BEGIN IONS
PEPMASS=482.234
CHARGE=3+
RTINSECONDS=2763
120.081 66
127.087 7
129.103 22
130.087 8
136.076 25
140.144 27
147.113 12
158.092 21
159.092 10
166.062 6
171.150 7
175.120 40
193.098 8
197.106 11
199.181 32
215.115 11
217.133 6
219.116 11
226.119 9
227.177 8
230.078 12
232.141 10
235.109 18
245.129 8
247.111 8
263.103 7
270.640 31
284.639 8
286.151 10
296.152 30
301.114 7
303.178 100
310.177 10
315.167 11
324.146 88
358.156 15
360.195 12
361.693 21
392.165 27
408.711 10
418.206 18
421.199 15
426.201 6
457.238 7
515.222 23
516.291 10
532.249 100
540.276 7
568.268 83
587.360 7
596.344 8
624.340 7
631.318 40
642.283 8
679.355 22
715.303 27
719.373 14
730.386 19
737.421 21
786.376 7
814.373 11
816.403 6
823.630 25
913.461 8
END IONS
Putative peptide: HWPFM[+15.9949]VVNDAGR (confidence 99%)
Modifications: oxidation on M5
Chemical formula: C65H93N19O17S
Calculated mass: 1443.6718 Da
Bond coverage: 10 of 11
Protein: Heat shock cognate 71 kDa protein (HSPA8, P11142)
Residues: 89-100
Peak labels:
- 120.081: immonium F
- 158.092: y1-NH3+
- 159.092: immonium W
- 175.120: y1+
- 215.115: y2-NH3+
- 217.133: internal PF-CO
- 219.116: internal M[+15.9949]V-CO
- 230.078: internal ND
- 232.141: y2+
- 245.129: internal PF
- 247.111: internal M[+15.9949]V
- 284.639: b4++
- 286.151: y3-NH3+
- 296.152: a2+
- 301.114: internal NDA
- 303.178: y3+
- 324.146: b2+
- 358.156: b5++
- 392.165: internal PFM[+15.9949]
- 418.206: y4+
- 421.199: b3+
- 515.222: y5-NH3+
- 532.249: y5+
- 540.276: a4+
- 568.268: b4+
- 631.318: y6+
- 715.303: b5+
- 730.386: y7+
- 786.376: a6+
- 814.373: b6+

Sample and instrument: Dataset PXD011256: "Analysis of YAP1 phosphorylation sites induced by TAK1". The biological material was derived from Homo sapiens. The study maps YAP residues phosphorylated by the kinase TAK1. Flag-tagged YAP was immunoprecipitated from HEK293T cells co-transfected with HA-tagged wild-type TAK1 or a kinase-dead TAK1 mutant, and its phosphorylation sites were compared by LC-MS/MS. Recorded for this sample: strain: HEK293T; material: cells; genotype: Flag-YAP with HA-TAK1 overexpression; extract: anti-Flag immunoprecipitate (YAP). Digest: trypsin. How were the spectra acquired? On LTQ Orbitrap Elite, using HCD.